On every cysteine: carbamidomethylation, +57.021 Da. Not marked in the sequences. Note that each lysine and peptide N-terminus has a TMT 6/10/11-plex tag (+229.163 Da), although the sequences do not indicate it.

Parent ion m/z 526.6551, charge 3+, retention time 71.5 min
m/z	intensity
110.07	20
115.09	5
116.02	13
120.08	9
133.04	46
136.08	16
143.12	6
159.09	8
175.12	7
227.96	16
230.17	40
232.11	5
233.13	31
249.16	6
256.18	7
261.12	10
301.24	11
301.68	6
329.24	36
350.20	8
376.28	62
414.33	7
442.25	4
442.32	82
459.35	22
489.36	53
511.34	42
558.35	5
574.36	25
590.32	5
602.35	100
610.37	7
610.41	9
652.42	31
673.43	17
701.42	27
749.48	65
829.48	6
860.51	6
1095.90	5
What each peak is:
  602.35 b3
  442.32 b2
  749.48 y4
  376.28 y1
  489.36 y2
  133.04 imm C(cam)
  230.17 intact tag
  329.24 b1
  652.42 y3
  233.13 internal PY-CO
  701.42 b4
  574.36 a3
  673.43 a4
  136.08 imm Y
  301.24 a1
  261.12 internal PY
  414.33 a2
  860.51 y5-NH3
  829.48 b5
Potential peptides:
1. VICVQPYLK, probability 0.99
Share of listed intensity explained: 76%
Bonds covered: 8 of 8
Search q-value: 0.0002
Protein match: Protein mesh (mesh, Q0KHY3)
Taxon: Drosophila melanogaster
Neutral mass: 1576.943 Da
Stretches of unproven order: none

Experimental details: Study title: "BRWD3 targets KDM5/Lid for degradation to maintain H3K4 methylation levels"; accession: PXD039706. Sampled organism(s): Drosophila melanogaster. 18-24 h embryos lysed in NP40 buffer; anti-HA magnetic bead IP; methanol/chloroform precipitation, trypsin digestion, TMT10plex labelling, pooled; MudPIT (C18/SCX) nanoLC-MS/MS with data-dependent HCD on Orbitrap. Recorded for this sample: material: embryos; time: 18-24 h after egg laying; extract: anti-HA immunoprecipitation; mixed conditions: BRWD3-HA IP and Oregon-R control IP, 3 replicates each. The peptides result from digestion with trypsin. Instrument: Orbitrap Fusion; fragmentation: HCD.